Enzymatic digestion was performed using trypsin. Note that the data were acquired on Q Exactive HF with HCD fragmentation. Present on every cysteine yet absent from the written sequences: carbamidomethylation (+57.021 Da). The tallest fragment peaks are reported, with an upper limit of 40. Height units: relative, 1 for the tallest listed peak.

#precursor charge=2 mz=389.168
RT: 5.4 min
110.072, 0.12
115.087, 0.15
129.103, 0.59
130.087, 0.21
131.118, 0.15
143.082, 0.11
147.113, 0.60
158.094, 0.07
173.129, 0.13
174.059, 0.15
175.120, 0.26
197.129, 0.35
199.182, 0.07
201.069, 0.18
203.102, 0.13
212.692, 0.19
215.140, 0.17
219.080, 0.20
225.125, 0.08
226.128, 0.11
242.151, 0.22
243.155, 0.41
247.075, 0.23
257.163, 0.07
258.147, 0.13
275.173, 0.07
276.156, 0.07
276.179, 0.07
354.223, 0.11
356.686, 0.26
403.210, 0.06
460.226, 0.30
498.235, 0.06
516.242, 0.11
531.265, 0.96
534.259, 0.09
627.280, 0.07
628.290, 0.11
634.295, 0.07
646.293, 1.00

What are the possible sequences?
MDAGNNR (0.99)

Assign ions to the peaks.
646.293 is y6; 531.265 is y5; 460.226 is y4; 175.120 is y1; 247.075 is b2; 219.080 is a2; 158.094 is y1-NH3; 403.210 is y3

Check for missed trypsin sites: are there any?
No, none.

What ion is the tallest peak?
m/z 646.293 is identified as y6, representing the last 6 residues (DAGNNR), charge 1+.

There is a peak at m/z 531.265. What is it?
Ion y5 is the peak at m/z 531.265: the last 5 residues (AGNNR), charge 1+.